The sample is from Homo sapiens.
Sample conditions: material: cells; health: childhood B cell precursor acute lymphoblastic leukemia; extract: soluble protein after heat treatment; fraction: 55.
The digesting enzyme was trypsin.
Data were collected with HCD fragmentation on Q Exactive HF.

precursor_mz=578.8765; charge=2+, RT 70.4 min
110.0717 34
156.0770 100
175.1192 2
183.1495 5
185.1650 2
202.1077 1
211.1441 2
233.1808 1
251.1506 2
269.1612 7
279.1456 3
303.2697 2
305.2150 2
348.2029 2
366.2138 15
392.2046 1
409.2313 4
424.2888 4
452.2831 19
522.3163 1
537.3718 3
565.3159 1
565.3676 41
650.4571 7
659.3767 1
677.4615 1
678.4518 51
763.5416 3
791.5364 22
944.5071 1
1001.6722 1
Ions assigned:
ion	m/z
y1	156.0770
y2	269.1612
y3	366.2138
b1	452.2831
b2	565.3676
b3	678.4518
b4	791.5364
b6	1001.6722
y2-18	251.1506
y3-18	348.2029
a1	424.2888
a2	537.3718
a3	650.4571
a4	763.5416
int IP-28	183.1495
int IP	211.1441
immonium H	110.0717
whole tag	305.2150
Match: (+304.21)-FLIIPLH, probability 99%
Chemical formula: C52[13C]7H94N10[15N]2O11
Calculated monoisotopic mass: 1155.7341 Da
Mass error: +3.8 ppm
Backbone bonds with an ion: 6 of 6
From protein: ATP-dependent DNA/RNA helicase DHX36 (DHX36, Q9H2U1)
Position in protein: 519-525
Observed mass: 1155.738 Da
Residues the ladder does not order: none